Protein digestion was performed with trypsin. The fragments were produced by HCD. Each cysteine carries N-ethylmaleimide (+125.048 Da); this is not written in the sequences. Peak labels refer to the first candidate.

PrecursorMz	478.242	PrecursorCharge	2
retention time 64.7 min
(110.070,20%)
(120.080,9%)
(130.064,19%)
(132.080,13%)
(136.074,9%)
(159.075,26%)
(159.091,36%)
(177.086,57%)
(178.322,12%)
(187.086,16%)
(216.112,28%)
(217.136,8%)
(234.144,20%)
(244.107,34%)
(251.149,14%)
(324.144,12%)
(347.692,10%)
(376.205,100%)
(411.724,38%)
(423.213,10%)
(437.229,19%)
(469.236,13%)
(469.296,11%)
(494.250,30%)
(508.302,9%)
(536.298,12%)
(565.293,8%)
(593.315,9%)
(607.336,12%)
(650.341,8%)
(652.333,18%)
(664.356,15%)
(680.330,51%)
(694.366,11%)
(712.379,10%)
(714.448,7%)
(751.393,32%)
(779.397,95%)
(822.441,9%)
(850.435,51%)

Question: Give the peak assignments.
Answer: 177.086: y2; 712.379: y6; 244.107: b2; 494.250: b4; 680.330: b5; 779.397: b6; 850.435: b7; 159.075: y2-H2O; 694.366: y6-H2O; 216.112: a2; 652.333: a5; 822.441: a7; 469.236: parent-H2O^2; 251.149: internal IH; 324.144: internal HW; 423.213: internal HWV; 437.229: internal WIH; 536.298: internal IHWV; 110.070: Imm-H; 159.091: Imm-W

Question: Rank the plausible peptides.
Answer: GWIHWVAS
Posterior probability: 95%

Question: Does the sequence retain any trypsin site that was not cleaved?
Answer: No missed cleavages.

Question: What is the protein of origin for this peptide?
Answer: glutamine--tRNA ligase (RHTO0S_06e09406g, A0A061B4Y7, Rhodotorula toruloides), residues 681 to 688; number of other genes with the same peptide: 2.